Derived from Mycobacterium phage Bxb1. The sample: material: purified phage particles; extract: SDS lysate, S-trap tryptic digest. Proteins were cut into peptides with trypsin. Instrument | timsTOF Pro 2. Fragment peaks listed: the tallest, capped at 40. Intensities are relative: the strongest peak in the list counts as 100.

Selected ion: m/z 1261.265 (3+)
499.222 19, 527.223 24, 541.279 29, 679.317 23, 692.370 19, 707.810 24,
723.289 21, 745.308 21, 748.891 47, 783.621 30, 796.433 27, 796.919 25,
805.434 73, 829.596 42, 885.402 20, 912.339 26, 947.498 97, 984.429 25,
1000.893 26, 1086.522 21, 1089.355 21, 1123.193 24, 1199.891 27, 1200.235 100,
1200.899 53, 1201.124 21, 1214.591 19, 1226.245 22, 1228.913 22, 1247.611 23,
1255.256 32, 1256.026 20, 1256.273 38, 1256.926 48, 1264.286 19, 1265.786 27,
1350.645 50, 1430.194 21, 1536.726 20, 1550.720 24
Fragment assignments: y13++ = 679.317, y14++ = 707.810, y17++ = 885.402, b9+ = 984.429, y21++ = 1086.522, prec-H2O+++ = 1255.256
What it could be:
1. ALPENWTDGVGQQVDAAFLNQLGSEHNAMQDALGGK (60%)
Measured neutral mass: 3780.773 Da